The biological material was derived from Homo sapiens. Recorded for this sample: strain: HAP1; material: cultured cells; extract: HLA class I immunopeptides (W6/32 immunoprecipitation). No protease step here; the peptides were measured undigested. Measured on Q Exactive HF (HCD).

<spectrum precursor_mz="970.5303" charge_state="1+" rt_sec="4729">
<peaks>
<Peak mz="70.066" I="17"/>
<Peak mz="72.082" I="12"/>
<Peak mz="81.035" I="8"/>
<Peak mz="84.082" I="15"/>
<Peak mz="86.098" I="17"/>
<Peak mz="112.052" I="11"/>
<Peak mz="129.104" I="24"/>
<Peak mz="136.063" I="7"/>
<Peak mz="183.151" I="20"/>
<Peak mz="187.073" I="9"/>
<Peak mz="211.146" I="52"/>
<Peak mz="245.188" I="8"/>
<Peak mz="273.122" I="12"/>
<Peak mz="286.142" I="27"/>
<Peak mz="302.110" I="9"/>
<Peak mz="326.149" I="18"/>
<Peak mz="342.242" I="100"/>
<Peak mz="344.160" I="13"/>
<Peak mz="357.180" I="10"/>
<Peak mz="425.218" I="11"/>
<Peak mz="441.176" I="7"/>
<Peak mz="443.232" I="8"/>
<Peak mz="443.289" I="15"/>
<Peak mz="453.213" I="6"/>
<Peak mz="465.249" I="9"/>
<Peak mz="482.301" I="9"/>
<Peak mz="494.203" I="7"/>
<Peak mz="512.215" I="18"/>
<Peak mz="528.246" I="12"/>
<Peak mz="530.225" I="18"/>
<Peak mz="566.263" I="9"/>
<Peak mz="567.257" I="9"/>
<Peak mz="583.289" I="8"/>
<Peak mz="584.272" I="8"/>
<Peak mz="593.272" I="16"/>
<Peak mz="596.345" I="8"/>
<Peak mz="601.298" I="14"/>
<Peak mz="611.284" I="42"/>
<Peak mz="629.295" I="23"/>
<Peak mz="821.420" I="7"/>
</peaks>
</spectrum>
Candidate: GEVAGGGTPLL (prob. 0.99)
Mods: none | Elemental formula: C42H71N11O15 | Calculated mass: 969.5131 Da | Precursor mass error: +10.2 ppm | Matched intensity: 64% | Bond coverage: 6 of 10 | Source protein: Protein fem-1 homolog A (FEM1A, Q9BSK4) | Species: Homo sapiens | Neutral mass: 969.523 Da | Order taken from the database: G1-E2
Assigned peaks:
- P immonium, 70.07
- V immonium, 72.08
- L/I immonium, 86.10
- int. PL-28, 183.15
- b_2, 187.07
- int. PL, 211.15
- y_2, 245.19
- int. GGGT, 273.12
- b_3, 286.14
- y_3, 342.24
- b_4, 357.18
- y_4, 443.29
- b_6-18, 453.21
- y_5-18, 482.30
- b_7, 528.25
- y_7-18, 596.35
- a_8, 601.30
- b_8-18, 611.28
- b_8, 629.30
- b_10-18, 821.42